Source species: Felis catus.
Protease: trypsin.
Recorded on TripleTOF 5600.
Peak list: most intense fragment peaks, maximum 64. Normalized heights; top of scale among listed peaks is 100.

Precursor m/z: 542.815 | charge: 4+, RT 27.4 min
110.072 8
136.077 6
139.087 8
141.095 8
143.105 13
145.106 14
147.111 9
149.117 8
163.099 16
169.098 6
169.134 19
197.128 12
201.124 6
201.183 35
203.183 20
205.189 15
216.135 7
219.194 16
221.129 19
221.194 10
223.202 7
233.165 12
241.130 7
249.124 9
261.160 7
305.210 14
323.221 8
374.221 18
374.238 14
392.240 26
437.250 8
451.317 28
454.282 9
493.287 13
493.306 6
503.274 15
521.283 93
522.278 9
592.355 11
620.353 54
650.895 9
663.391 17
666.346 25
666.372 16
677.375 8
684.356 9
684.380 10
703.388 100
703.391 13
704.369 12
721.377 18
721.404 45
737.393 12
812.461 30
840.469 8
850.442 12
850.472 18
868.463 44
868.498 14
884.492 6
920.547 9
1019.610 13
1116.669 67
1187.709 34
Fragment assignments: 169.098 = internal AP, 169.134 = internal PV-CO, 197.128 = internal PV, 201.124 = internal VT, 221.129 = internal TF-CO, 233.165 = internal FL-CO, 249.124 = internal TF, 261.160 = internal FL, 305.210 = whole tag, 392.240 = b1+, 451.317 = y1+, 493.287 = a2+, 503.274 = b2-H2O+, 521.283 = b2+, 592.355 = a3+, 620.353 = b3+, 650.895 = y9++, 663.391 = y3+, 703.391 = b4-H2O+, 721.404 = b4+, 840.469 = a5+, 850.472 = b5-H2O+, 868.463 = b5+, 920.547 = y5+, 1019.610 = y6+, 1116.669 = y7+, 1187.709 = y8+
ID: [iTRAQ8plex]-SEVTFLAPVTRPDK[iTRAQ8plex] (99%)
Modified residues: an iTRAQ 8-plex tag on the N-terminus and an iTRAQ 8-plex tag on K14
Formula: C84[13C]14H162N24[15N]2O28
Theoretical neutral mass: 2167.2462 Da
Cleavages seen: 11 of 13
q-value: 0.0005
Protein match: Fumarylacetoacetase-like C-terminal domain-containing protein (FAHD2A, A0ABI7Y0I2)
Species: Felis catus
Precursor neutral mass: 2167.231 Da